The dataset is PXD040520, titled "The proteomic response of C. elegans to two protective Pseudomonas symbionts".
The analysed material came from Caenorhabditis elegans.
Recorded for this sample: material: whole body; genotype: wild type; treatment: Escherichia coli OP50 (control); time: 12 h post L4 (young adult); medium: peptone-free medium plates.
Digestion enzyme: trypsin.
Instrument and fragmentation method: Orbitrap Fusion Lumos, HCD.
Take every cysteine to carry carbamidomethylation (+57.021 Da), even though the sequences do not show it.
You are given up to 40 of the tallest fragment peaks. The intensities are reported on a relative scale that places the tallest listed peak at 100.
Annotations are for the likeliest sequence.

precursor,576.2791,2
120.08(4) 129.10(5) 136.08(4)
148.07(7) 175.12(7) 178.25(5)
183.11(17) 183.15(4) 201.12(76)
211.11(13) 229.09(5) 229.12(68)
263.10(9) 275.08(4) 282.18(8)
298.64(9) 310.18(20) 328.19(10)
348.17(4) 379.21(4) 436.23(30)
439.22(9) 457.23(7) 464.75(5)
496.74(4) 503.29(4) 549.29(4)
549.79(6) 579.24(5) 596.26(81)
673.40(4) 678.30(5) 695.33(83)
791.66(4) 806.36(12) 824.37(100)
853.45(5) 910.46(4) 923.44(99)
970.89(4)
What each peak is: 120.08 = Imm-F, 175.12 = y1, 201.12 = a2, 211.11 = b2-H2O, 229.12 = b2, 275.08 = int(CGG), 298.64 = y5++, 310.18 = b3-H2O, 328.19 = b3, 348.17 = y6++, 379.21 = y3, 436.23 = y4, 439.22 = b4-H2O, 457.23 = b4, 579.24 = y5-NH3, 596.26 = y5, 678.30 = y6-NH3, 695.33 = y6, 806.36 = y7-H2O, 824.37 = y7, 923.44 = y8
Assignment: EVVEVCGGFR
Estimated confidence: near certain, 99%
Elemental formula: C49H78N14O16S | Calculated mass: 1150.5441 Da | Explained intensity: 86% | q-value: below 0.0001 | Species: Caenorhabditis elegans | Order not shown by the fragments: E1-V2, G8-F9